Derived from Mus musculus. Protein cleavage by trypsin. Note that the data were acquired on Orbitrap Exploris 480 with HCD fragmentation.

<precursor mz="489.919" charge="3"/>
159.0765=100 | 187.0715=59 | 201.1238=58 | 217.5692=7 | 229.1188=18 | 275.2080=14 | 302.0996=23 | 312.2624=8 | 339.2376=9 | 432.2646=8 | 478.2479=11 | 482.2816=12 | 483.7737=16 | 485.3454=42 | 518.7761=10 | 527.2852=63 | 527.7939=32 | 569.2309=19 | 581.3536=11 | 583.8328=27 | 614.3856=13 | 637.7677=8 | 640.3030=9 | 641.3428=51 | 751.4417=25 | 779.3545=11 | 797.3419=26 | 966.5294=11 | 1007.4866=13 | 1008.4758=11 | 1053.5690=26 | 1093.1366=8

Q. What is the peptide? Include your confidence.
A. GEDLSSQHEPLKK
Est. probability: 0.99
Close rivals: nothing close

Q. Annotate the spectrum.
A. a2 at 159.0765; y9^2+ at 527.2852; b2 at 187.0715; LS internal at 201.1238; y11^2+ at 641.3428; y4 at 485.3454; y10^2+ at 583.8328; y9 at 1053.5690; y6 at 751.4417; b3 at 302.0996; DL internal at 229.1188; y8^2+ at 483.7737; y2 at 275.2080; y5 at 614.3856; y8 at 966.5294; y9-17^2+ at 518.7761; PLK internal at 339.2376

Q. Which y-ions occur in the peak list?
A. y2, y4, y5, y6, y8, y9, y10 and y11.

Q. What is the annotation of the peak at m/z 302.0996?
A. m/z 302.0996, ion b3, the first 3 residues (GED), charge 1+.

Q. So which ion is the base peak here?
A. Peak m/z 159.0765 -> a2: the first 2 residues (GE), charge 1+, minus CO.